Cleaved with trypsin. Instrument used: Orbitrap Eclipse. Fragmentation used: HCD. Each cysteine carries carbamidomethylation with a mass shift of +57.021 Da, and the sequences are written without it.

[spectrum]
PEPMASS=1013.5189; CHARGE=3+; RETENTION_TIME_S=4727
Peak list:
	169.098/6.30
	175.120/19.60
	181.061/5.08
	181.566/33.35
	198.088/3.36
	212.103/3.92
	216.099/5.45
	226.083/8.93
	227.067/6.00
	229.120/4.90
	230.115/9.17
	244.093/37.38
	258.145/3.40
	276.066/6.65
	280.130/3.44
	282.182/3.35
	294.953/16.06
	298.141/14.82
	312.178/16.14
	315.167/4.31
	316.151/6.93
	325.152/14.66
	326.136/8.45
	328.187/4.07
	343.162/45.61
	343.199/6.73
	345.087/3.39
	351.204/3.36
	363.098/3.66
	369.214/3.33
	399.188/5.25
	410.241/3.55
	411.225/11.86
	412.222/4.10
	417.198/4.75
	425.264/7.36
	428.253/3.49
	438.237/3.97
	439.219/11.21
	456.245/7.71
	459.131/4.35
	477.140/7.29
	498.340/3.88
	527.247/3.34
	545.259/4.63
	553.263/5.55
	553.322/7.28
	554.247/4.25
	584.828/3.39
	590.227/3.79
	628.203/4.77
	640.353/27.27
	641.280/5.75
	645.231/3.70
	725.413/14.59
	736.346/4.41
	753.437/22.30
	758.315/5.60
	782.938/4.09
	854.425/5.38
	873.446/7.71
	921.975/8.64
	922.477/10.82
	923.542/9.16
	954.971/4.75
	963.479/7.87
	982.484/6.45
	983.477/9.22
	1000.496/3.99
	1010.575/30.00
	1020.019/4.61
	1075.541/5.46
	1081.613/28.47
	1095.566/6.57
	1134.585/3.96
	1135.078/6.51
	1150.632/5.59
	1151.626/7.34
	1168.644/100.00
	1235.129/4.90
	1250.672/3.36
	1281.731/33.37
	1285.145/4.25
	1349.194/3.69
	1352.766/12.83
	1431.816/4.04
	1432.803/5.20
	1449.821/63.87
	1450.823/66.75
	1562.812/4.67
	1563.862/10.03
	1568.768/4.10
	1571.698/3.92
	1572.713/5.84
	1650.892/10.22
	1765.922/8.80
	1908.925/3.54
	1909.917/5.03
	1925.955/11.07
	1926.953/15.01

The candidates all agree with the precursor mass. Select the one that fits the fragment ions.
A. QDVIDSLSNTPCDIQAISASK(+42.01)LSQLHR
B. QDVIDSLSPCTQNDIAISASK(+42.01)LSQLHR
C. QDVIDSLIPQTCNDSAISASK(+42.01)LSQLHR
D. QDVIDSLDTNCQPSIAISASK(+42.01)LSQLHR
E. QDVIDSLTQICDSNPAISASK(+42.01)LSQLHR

The peptide is QDVIDSLTQICDSNPAISASK(+42.01)LSQLHR (E). Matches among the b and y ions: 17 for A, 17 for B, 17 for C, 17 for D and 26 for E.

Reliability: almost certain
Labelled peaks: int. PA at 169.098; y1 at 175.120; int. NP at 212.103; a2 at 216.099; b2-H2O at 226.083; b2-NH3 at 227.067; int. ID at 229.120; int. TQ at 230.115; b2 at 244.093; int. SK(+42.01) at 258.145; int. CD at 276.066; int. PAI at 282.182; int. IDS-H2O at 298.141; y2 at 312.178; a3 at 315.167; int. IDS at 316.151; b3-H2O at 325.152; b3-NH3 at 326.136; int. DVI at 328.187; b3 at 343.162; int. LTQ at 343.199; int. CDS-H2O at 345.087; int. CDS at 363.098; int. PAIS at 369.214; int. DSLT at 417.198; y3 at 425.264; a4 at 428.253; b4-H2O at 438.237; b4-NH3 at 439.219; b4 at 456.245; int. CDSN at 477.140; b5-H2O at 553.263; y4 at 553.322; b5-NH3 at 554.247; y10++ at 584.828; y5 at 640.353; b6-NH3 at 641.280; y13++ at 725.413; y6 at 753.437; b8-H2O at 854.425; y7 at 923.542; y17-NH3++ at 954.971; y17++ at 963.479; b9-H2O at 982.484; b9-NH3 at 983.477; b9 at 1000.496; y8 at 1010.575; y18++ at 1020.019; y19-NH3++ at 1075.541; y9 at 1081.613; b10-H2O at 1095.566; y20++ at 1134.585; y20++ M+1 at 1135.078; y10-H2O at 1150.632; y10-NH3 at 1151.626; y10 at 1168.644; y11 at 1281.731; y12 at 1352.766; y13-H2O at 1431.816; y13-NH3 at 1432.803; y13 at 1449.821; y13 M+1 at 1450.823; y14 at 1563.862; b14-H2O at 1571.698; b14-H2O M+1 at 1572.713; y15 at 1650.892; y16 at 1765.922; y17-NH3 at 1908.925; y17-NH3 M+1 at 1909.917; y17 at 1925.955; y17 M+1 at 1926.953